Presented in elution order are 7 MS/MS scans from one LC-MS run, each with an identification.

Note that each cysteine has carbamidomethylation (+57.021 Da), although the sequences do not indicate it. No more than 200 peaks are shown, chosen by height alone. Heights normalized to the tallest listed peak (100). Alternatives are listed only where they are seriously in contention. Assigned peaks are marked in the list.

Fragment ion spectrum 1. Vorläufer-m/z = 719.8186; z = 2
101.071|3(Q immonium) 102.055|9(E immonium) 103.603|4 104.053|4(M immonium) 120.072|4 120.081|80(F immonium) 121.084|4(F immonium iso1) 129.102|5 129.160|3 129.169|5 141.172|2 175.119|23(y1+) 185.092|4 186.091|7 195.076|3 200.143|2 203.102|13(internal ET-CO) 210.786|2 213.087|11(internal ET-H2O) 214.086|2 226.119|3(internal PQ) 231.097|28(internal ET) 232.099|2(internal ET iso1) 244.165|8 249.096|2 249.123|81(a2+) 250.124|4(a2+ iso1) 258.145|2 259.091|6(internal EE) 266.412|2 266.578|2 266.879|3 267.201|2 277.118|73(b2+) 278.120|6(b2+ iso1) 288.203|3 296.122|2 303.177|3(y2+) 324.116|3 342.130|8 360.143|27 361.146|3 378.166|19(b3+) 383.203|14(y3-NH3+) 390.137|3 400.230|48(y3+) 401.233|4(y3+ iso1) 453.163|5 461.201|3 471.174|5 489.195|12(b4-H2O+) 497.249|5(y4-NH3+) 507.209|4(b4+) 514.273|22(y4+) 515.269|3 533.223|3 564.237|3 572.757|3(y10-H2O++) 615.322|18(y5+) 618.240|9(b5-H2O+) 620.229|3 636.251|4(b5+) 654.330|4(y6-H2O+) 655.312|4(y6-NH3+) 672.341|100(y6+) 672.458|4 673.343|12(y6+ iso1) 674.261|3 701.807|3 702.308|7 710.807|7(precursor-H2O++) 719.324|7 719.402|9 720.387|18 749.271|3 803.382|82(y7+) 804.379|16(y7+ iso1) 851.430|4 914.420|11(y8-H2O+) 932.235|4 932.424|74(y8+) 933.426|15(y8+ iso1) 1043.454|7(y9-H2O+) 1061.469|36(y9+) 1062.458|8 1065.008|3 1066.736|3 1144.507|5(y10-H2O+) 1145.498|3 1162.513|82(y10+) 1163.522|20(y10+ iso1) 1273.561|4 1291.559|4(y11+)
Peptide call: FETEEMGTNPQR
Match probability: 99%
Mass error: +2.2 ppm

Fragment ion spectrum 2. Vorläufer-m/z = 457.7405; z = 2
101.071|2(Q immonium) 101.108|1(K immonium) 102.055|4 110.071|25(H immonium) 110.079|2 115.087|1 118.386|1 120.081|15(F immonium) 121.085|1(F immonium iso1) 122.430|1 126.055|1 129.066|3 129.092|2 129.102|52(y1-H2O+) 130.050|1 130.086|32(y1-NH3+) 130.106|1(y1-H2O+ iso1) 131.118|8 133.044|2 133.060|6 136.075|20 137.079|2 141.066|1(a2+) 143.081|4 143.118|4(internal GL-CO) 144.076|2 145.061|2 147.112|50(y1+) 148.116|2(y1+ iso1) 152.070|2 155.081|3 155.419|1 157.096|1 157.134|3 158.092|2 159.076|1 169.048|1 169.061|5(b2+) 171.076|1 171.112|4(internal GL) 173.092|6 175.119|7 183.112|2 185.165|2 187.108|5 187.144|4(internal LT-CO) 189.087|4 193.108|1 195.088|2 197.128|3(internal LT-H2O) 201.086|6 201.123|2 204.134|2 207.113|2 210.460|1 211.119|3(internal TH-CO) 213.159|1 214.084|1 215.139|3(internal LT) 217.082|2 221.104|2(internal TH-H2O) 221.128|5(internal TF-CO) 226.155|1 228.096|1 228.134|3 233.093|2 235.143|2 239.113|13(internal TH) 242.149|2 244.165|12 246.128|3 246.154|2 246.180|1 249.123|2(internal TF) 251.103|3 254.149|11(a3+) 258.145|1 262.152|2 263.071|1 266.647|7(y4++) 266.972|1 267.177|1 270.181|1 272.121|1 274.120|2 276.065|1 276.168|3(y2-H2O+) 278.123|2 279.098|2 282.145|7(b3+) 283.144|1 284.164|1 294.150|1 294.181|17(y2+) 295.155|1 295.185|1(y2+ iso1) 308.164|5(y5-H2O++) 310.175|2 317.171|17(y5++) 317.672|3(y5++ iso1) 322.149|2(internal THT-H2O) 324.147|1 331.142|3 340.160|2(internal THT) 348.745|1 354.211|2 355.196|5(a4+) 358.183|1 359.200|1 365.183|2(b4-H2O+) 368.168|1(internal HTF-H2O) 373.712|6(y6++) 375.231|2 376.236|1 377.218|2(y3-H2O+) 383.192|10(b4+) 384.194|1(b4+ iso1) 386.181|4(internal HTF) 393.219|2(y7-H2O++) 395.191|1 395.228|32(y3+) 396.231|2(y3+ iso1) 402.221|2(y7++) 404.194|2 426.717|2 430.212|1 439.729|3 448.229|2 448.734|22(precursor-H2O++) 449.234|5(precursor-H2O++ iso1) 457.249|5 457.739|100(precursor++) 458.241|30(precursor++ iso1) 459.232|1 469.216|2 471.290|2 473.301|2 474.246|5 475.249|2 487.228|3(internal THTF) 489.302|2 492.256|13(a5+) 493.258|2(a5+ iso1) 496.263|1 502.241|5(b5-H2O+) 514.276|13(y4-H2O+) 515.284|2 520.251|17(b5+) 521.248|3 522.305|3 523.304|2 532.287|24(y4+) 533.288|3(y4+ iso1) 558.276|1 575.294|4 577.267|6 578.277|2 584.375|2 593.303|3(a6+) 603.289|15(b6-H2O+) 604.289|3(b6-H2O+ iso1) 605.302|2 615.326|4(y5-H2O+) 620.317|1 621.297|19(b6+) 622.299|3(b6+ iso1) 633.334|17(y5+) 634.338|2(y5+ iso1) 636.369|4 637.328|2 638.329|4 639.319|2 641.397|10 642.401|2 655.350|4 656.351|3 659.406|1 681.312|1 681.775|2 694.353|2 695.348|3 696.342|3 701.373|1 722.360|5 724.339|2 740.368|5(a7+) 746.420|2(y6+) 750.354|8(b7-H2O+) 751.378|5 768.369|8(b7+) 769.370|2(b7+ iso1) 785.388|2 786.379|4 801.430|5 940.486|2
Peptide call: [Gln->pyro-Glu]-QGLTHTFK
Match probability: 99%
Mass error: +0.7 ppm

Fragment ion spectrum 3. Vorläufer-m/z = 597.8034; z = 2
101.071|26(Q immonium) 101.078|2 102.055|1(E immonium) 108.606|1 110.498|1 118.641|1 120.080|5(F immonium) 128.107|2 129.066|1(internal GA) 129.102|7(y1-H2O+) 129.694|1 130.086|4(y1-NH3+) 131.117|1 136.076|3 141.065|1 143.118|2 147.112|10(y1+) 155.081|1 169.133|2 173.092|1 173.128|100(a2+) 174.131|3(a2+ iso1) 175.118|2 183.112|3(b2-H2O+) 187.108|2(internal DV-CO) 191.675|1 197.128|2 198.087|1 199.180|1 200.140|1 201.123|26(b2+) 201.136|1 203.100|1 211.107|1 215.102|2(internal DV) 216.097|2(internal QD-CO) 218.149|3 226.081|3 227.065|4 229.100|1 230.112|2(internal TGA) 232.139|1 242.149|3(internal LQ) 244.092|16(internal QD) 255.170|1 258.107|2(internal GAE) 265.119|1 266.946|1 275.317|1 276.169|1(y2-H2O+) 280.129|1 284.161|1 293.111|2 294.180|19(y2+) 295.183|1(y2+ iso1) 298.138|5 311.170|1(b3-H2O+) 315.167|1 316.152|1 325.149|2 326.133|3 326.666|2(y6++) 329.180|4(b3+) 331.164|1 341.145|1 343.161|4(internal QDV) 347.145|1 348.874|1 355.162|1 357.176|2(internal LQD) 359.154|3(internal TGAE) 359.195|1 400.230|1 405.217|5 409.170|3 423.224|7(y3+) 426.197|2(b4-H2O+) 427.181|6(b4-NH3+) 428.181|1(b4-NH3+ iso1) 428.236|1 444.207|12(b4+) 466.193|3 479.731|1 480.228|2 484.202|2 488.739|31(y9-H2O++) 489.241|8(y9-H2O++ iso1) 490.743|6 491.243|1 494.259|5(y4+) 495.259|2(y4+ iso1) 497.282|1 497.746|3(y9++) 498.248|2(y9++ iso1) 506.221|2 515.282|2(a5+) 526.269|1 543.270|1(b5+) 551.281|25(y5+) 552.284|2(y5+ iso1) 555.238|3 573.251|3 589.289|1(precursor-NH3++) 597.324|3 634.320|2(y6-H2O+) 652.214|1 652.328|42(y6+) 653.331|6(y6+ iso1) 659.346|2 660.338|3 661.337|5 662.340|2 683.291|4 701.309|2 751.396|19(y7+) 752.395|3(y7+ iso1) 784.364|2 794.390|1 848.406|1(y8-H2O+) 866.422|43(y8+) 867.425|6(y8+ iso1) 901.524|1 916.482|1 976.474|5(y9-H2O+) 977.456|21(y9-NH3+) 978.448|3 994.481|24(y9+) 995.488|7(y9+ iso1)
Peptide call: SLQDVTGAEFK
Match probability: 99%
Mass error: -0.5 ppm

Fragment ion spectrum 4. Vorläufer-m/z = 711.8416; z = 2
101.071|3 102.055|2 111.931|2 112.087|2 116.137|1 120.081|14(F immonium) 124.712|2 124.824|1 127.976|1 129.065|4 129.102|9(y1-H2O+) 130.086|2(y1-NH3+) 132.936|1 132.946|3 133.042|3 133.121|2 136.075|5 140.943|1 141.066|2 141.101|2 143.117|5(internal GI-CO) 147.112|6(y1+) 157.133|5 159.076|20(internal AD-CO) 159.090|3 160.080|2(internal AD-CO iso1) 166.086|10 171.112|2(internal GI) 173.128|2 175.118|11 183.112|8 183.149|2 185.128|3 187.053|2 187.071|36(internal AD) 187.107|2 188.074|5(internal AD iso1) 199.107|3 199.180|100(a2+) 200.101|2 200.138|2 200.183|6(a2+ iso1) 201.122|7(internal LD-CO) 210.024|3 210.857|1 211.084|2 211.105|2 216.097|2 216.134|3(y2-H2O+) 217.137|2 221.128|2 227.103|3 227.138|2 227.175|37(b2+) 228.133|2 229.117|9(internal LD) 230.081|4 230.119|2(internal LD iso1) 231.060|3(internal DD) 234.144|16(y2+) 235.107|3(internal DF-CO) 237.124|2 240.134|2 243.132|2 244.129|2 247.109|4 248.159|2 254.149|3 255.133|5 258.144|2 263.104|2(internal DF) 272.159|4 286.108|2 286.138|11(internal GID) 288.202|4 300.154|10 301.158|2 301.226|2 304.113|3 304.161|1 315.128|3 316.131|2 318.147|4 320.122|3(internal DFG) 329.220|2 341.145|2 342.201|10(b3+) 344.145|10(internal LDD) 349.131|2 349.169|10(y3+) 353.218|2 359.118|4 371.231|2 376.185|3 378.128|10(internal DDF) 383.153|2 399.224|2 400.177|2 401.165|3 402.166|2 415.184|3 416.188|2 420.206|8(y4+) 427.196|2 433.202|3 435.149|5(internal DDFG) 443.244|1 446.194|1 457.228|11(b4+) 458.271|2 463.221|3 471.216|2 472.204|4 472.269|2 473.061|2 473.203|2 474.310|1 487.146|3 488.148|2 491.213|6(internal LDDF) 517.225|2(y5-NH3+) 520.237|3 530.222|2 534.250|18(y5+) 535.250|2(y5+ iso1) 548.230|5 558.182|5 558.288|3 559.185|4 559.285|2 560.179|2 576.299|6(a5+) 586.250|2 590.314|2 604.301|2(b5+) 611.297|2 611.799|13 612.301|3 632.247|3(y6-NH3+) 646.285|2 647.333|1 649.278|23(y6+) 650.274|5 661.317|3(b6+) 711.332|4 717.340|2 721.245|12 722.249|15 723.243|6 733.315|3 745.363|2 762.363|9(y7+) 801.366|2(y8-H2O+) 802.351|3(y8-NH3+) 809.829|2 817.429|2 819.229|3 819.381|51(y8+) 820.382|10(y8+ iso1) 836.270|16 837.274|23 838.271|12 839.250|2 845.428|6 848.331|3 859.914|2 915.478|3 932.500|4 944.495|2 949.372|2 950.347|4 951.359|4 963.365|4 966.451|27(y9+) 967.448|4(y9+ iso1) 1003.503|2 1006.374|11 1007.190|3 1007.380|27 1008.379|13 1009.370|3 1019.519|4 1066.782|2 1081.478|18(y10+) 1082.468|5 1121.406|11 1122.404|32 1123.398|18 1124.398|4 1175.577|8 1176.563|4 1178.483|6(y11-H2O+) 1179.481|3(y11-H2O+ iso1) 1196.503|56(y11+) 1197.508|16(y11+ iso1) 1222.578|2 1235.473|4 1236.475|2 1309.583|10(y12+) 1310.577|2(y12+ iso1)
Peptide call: LLDDFGIDNADSK
Match probability: 99%
Mass error: +0.8 ppm

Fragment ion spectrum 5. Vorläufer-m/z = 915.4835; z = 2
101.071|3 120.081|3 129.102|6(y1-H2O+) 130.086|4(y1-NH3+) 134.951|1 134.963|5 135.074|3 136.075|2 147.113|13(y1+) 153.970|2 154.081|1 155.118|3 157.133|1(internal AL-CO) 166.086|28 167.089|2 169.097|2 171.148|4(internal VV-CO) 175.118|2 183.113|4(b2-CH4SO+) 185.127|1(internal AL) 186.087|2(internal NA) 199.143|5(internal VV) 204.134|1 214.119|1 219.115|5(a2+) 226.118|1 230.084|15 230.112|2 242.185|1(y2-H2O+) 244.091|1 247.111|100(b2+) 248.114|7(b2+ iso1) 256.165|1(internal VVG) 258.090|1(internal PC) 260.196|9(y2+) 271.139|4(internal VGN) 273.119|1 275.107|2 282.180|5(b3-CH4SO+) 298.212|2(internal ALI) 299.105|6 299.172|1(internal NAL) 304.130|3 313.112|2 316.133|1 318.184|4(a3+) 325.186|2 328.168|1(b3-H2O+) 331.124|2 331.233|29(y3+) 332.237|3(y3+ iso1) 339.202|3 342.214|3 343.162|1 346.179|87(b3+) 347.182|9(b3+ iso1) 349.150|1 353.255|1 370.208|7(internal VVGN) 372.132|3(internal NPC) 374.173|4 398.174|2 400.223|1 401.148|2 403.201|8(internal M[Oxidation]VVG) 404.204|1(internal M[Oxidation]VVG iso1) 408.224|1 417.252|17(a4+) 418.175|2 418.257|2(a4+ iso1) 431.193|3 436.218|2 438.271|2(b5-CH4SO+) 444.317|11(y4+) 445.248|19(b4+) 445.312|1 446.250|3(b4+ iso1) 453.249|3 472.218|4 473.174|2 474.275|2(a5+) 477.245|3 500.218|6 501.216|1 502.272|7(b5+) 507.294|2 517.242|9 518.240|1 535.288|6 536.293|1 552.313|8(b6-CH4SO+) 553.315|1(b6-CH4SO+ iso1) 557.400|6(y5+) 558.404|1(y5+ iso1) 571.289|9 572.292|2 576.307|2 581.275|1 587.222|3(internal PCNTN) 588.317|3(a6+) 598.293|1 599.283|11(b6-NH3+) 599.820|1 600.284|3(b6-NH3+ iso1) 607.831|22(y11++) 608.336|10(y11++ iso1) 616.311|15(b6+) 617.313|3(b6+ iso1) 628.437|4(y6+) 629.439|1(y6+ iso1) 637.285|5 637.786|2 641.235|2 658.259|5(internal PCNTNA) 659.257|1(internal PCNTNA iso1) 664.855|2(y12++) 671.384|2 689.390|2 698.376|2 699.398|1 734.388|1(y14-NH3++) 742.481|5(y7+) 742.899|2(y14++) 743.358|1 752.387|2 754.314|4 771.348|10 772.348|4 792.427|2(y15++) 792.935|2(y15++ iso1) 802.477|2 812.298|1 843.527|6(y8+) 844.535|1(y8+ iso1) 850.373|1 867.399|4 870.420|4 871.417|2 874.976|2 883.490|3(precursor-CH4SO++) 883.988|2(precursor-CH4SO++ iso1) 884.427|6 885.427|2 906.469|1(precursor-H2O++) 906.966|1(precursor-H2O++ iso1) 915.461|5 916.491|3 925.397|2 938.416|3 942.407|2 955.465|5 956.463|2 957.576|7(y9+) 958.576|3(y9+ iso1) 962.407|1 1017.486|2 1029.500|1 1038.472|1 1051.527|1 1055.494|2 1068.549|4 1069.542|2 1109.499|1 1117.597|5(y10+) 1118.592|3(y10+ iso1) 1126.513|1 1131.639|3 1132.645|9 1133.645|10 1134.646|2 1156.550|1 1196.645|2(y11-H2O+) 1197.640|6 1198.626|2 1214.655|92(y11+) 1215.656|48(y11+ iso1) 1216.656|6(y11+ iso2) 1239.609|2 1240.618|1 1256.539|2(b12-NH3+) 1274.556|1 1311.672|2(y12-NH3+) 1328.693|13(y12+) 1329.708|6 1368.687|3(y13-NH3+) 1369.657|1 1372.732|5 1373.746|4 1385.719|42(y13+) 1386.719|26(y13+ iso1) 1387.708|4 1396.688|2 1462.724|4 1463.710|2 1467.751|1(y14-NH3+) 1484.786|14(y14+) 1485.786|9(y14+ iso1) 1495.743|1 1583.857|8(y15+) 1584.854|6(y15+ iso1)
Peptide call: VM[Oxidation]VVGNPCNTNALIALK
Match probability: 99%
Mass error: -0.8 ppm

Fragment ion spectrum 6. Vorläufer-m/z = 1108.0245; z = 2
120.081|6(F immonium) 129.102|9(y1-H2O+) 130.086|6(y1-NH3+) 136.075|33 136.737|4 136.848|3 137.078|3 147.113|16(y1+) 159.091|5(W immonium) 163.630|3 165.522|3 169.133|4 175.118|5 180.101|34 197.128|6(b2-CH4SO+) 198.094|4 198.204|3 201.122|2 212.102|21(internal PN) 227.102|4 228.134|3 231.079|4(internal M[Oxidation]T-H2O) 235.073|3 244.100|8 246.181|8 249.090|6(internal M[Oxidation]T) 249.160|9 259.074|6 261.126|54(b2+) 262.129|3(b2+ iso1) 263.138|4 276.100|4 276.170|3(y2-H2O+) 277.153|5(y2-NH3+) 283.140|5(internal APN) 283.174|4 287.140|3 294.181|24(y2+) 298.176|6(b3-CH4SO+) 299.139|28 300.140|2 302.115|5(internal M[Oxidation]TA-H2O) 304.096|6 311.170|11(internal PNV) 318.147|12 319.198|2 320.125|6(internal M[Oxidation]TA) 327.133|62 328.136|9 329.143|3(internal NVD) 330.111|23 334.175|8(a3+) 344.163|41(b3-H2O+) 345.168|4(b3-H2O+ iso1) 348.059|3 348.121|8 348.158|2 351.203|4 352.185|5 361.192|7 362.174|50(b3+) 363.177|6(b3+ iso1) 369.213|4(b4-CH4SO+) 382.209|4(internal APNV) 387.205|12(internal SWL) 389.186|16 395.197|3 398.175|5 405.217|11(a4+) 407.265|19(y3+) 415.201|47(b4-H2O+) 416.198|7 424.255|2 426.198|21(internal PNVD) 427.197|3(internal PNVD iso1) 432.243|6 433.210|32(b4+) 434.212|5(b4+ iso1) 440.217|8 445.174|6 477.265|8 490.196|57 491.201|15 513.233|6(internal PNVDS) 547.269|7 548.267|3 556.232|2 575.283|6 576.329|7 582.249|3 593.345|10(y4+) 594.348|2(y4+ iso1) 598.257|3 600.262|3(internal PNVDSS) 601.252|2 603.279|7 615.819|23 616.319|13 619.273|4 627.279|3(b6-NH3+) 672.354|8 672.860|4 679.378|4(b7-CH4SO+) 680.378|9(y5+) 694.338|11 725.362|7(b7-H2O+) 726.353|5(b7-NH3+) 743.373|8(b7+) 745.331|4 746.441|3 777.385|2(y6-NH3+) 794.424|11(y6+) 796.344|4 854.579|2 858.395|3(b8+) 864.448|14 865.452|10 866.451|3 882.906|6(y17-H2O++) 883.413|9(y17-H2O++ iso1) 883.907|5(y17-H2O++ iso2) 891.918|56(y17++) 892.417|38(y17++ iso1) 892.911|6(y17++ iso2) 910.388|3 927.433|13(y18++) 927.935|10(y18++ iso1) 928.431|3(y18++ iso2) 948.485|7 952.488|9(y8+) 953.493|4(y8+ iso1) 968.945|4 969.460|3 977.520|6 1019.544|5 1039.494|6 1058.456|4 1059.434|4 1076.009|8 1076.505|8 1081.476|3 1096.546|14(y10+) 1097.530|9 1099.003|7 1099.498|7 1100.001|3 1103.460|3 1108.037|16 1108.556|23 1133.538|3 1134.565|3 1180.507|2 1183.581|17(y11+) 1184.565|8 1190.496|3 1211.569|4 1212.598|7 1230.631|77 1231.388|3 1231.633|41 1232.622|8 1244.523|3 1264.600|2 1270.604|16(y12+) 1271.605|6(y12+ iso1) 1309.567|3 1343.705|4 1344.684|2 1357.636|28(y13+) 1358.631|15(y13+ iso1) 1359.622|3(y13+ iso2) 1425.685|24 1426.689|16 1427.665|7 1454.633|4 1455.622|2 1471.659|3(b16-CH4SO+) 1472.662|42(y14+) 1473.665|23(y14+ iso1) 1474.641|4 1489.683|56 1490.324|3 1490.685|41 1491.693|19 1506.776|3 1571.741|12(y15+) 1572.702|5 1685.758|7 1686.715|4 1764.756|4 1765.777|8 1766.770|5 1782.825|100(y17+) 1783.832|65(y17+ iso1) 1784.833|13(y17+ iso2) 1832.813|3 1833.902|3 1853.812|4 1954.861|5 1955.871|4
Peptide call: LM[Oxidation]TAPNVDSSSGSSANSWLFK
Match probability: 99%
Mass error: +3.7 ppm

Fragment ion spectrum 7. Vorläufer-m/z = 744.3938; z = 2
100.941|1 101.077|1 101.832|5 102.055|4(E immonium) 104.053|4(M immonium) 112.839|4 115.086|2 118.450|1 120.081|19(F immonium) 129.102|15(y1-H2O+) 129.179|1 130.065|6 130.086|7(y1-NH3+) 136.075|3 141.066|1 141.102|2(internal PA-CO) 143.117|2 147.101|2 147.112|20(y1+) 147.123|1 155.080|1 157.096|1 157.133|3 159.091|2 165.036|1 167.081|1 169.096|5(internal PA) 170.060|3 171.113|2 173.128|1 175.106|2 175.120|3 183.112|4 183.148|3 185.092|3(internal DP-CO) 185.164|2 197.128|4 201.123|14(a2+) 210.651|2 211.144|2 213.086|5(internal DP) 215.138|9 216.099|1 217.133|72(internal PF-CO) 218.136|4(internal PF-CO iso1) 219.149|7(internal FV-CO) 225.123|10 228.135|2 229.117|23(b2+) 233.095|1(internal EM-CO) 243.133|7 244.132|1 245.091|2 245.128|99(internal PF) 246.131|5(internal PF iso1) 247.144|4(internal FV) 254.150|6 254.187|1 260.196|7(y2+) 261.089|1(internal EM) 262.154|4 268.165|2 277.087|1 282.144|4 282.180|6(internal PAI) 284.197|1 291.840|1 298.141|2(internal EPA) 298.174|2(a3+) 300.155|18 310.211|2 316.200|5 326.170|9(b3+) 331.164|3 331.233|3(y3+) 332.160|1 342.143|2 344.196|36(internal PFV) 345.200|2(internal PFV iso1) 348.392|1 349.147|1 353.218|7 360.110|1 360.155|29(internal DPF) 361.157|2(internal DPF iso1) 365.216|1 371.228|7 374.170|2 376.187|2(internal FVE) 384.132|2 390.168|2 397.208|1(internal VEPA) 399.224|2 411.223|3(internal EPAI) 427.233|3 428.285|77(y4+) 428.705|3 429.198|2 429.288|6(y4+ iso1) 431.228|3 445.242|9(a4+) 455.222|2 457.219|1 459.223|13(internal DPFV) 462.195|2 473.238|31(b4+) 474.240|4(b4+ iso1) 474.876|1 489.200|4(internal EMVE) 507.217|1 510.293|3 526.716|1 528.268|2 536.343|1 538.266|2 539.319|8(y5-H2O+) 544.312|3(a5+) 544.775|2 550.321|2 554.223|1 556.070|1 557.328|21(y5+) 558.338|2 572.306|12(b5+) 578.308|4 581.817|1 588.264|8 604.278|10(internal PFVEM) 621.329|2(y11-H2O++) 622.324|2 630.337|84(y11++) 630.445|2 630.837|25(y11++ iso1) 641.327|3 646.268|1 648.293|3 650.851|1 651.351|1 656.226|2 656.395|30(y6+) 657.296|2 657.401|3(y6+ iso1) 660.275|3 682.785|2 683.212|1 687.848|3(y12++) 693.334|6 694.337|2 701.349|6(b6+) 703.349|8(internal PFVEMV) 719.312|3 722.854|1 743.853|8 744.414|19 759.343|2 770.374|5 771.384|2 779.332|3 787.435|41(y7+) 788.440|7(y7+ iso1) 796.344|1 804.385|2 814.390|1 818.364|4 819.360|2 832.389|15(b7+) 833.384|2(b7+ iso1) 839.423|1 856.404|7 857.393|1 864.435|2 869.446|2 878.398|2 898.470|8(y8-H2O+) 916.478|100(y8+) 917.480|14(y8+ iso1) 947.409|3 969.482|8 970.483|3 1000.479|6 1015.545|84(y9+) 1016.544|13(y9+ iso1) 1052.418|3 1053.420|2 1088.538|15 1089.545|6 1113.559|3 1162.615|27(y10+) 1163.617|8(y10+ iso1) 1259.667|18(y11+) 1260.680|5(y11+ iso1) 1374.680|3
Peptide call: IDPFVEMVEPAIK
Match probability: 99%
Mass error: -0.7 ppm

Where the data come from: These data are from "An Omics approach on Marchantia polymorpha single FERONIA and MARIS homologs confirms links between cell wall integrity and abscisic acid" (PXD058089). The sample was taken from Marchantia polymorpha. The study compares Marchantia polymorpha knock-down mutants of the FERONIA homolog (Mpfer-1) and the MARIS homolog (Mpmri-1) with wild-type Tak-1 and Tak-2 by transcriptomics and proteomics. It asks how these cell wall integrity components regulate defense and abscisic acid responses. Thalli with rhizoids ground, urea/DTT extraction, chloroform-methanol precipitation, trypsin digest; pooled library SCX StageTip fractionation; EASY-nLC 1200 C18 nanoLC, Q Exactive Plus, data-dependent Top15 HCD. The sample: run type: fraction series; material: thallus with rhizoids; pooled conditions: Tak-1, Tak-2, Mpfer-1, Mpmri-1; extract: strong cation exchange fractionation; fraction: SCX fraction 5. Enzyme used for proteolysis: trypsin. Instrument and fragmentation method: Q Exactive Plus, HCD.